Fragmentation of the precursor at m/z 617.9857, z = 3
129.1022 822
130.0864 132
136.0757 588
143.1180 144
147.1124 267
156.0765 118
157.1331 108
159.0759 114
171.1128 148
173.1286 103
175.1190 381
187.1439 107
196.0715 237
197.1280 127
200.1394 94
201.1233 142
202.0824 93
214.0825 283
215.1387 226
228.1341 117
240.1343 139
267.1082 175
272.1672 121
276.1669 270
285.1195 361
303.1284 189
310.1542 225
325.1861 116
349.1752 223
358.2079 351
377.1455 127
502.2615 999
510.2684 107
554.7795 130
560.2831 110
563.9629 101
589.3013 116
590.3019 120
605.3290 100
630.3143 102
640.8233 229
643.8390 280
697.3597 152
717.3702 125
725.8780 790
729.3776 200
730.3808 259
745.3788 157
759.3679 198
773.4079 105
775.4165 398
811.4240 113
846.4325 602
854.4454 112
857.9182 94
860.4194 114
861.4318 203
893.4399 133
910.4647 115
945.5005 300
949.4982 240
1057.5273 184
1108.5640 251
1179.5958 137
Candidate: GSSAVGLTAYVTKDPETR
Reliability: secure, 99%
Competing matches: nothing close
PTMs: none; Theoretical neutral mass: 1850.9374 Da; Share of listed intensity explained: 56%; Bond coverage: 13 of 17; Organism: Nasonia vitripennis; Precursor neutral mass: 1850.935 Da; Stretches of unproven order: G1-S2, S3-A4, K13-D14, P15-E16
Peaks accounted for: y1 = 175.1190, y2 = 276.1669, y4 = 502.2615, y6 = 745.3788, y7 = 846.4325, y8 = 945.5005, y9 = 1108.5640, y9++ = 554.7795, y10 = 1179.5958, y10++ = 590.3019, y11++ = 640.8233, y12++ = 697.3597, y13++ = 725.8780, y14++ = 775.4165, y16++ = 854.4454, b4 = 303.1284, y13-NH3++ = 717.3702, b3-H2O = 214.0825, b4-H2O = 285.1195, internal AV-CO = 143.1180, internal SA = 159.0759, internal AV = 171.1128, internal VT-CO = 173.1286, internal LT-CO = 187.1439, internal LT-H2O = 197.1280, internal VT = 201.1233, internal LT = 215.1387, internal AVG = 228.1341, immonium Y = 136.0757

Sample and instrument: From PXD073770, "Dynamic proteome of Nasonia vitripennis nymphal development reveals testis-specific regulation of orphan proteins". Taxon: Nasonia vitripennis. Protease for the digest: trypsin. MS used: Q Exactive HF.